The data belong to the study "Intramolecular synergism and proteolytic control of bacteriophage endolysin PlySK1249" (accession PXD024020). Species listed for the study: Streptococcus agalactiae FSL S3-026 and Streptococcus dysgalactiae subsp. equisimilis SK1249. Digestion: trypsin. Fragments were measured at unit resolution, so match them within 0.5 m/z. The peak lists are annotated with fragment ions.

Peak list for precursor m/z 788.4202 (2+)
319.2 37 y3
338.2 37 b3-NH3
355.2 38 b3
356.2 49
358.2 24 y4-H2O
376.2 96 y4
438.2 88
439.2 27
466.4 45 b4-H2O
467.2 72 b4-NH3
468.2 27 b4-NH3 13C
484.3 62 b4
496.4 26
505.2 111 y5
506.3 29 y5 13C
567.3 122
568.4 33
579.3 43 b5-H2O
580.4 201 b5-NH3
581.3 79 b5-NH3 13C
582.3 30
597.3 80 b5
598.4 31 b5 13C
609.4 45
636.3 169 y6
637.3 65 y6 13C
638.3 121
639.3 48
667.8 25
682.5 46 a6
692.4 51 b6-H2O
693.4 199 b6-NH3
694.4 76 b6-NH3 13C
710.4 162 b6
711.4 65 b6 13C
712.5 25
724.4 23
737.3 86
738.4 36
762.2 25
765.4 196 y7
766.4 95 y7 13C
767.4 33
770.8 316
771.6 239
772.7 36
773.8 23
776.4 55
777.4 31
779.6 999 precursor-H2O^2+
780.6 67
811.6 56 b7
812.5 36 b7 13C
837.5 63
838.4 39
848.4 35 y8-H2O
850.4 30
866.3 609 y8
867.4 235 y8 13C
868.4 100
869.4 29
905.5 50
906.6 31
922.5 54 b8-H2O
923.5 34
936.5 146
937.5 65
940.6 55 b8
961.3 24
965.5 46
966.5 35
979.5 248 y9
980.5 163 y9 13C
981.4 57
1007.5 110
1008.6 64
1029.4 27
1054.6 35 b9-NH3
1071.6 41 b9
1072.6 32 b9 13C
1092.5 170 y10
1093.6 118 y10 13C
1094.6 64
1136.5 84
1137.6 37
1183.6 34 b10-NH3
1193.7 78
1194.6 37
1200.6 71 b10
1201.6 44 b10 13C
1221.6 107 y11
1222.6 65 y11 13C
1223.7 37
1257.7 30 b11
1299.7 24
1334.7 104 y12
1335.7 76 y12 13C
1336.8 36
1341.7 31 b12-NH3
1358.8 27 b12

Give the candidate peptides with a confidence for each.
QLLELITEMEGTAK
Estimated probability: 99%
Competing matches: none

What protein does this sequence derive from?
Phage protein (WA45_01155, A0AAW3HTN4, Streptococcus agalactiae), residues 6 to 19 (shared; other genes: 5).